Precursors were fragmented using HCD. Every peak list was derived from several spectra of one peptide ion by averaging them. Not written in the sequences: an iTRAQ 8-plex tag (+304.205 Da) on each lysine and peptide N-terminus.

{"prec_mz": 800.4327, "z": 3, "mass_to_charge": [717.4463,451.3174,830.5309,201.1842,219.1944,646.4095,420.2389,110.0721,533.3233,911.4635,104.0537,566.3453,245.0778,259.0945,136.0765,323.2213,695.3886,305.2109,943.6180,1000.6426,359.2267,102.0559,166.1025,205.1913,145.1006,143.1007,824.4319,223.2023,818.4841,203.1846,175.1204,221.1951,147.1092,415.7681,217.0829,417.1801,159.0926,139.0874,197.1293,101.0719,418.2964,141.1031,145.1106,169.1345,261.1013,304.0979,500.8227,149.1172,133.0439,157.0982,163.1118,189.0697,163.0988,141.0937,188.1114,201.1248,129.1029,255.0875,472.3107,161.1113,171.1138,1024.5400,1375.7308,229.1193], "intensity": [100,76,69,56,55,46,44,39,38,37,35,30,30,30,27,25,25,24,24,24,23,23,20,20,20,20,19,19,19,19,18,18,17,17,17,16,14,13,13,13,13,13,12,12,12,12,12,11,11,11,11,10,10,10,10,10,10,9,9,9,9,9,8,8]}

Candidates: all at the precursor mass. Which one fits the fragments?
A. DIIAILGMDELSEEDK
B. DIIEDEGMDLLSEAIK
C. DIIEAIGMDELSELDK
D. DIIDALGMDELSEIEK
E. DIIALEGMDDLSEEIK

Option A. Per candidate, the matched b and y ions number 14 for A, 4 for B, 5 for C, 4 for D and 6 for E.

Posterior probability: 0.99
What each peak is: 451.3174 = y1, 566.3453 = y2, 695.3886 = y3, 824.4319 = y4, 911.4635 = y5, 1024.5400 = y6, 420.2389 = b1, 533.3233 = b2, 646.4095 = b3, 717.4463 = b4, 830.5309 = b5, 943.6180 = b6, 1000.6426 = b7, 1375.7308 = b10, 171.1138 = LG internal, 189.0697 = GM internal, 201.1248 = LS internal, 217.0829 = SE internal, 245.0778 = DE internal, 259.0945 = EE internal, 304.0979 = GMD internal, 417.1801 = LGMD internal, 102.0559 = imm. E, 104.0537 = imm. M, 305.2109 = cleaved tag